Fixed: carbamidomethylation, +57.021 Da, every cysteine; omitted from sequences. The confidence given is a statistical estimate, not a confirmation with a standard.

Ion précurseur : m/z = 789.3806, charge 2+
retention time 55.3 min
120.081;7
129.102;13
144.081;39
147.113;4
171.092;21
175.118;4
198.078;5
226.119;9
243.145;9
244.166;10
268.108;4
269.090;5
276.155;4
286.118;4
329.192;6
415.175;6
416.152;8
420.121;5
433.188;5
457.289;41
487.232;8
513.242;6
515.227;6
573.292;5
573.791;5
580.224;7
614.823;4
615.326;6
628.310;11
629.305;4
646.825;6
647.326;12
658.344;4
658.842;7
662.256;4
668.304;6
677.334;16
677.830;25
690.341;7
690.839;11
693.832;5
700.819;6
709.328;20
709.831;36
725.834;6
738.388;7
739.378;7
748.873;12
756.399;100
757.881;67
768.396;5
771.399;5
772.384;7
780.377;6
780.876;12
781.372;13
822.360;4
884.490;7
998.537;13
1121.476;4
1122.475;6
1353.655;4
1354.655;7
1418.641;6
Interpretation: [+27.9949]-WSFMNKPSDGRPK
Assignment confidence: moderate
Close rivals: WS[+27.9949]FMNKPSDGRPK, very weak
The doubt is over which residue is modified.
Species: Mus musculus
Fragment assignments (best match): 756.399 -> y(7), 457.289 -> y(4), 129.102 -> y(1)-18, 998.537 -> y(9), 244.166 -> y(2), 884.490 -> y(8), 738.388 -> y(7)-18, 739.378 -> y(7)-17, 580.224 -> b(4), 120.081 -> imm. F, 513.242 -> internal-PSDGR, 780.377 -> prec-18^2+, 1122.475 -> b(9) 13C, 1121.476 -> b(9), 822.360 -> b(6), 147.113 -> y(1)

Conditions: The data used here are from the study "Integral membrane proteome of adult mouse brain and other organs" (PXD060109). Sample organism: Mus musculus. Recorded for this sample: genotype: wild type; material: heart; extract: integral membrane fraction (carbonate-extracted); time: adult. The peptides come from proteins digested with trypsin.